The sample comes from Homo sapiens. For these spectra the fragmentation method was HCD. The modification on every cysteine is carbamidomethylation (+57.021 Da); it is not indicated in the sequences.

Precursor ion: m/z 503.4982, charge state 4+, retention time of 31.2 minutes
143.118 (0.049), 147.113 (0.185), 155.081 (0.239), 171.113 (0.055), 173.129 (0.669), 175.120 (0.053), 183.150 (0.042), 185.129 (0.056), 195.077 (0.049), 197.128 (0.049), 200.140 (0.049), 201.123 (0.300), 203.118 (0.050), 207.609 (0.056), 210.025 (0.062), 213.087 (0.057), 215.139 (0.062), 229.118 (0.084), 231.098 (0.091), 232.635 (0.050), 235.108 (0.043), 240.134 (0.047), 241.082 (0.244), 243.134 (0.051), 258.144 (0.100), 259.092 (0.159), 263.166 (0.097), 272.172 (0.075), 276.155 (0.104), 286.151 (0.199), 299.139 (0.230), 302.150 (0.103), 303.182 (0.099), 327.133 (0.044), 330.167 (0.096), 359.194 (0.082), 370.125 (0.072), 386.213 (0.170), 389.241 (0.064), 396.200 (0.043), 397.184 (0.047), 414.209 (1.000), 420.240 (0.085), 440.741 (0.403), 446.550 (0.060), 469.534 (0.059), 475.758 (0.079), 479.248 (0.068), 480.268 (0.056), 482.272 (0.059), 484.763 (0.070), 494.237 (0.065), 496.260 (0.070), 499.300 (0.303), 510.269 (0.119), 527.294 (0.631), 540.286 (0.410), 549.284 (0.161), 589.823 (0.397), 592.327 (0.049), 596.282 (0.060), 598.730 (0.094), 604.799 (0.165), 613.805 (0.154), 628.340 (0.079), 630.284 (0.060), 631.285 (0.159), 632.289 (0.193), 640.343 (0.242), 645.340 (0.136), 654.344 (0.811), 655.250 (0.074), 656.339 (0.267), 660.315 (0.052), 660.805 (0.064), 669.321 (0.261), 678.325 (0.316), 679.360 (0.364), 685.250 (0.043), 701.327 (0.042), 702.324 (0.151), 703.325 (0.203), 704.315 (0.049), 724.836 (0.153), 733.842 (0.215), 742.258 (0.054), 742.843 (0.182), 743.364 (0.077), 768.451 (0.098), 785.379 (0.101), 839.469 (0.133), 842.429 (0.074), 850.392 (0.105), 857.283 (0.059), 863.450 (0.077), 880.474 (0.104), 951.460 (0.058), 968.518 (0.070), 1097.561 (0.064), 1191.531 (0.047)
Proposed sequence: REQLEEEEEAKHNLEK (0.99)
Calculated monoisotopic mass: 2009.9654 Da
Error: -0.9 ppm
Bond coverage: 12 of 15
Protein: Myosin-9 (MYH9, P35579)
Protein positions: 1342-1357
Protein's organism: Homo sapiens
Observed mass: 2009.964 Da
Order not fixed by the main ion series: R1-E2, A10-K11, H12-N13
Matched peaks: b3+ 414.209, b4+ 527.294, y11++ 678.325, a4+ 499.300, b5+ 656.339, y11-H2O++ 669.321, internal EE-H2O 241.082, y5+ 640.343, y12-H2O++ 733.842, b2+ 286.151, y1+ 147.113, y12++ 742.843, a3+ 386.213, y10-H2O++ 604.799, y9++ 549.284, internal EE 259.092, y10++ 613.805, y7+ 839.469, b4-NH3+ 510.269, y2+ 276.155, b6+ 785.379, y2-H2O+ 258.144, internal EE-CO 231.098, y7++ 420.240, a5+ 628.340, y8-H2O++ 475.758, y8++ 484.763, y8+ 968.518, internal HNLE 494.237, y9+ 1097.561, y3+ 389.241, internal LE-CO 215.139, b3++ 207.609, internal LE 243.134, internal AK 200.140, b3-NH3+ 397.184, b3-H2O+ 396.200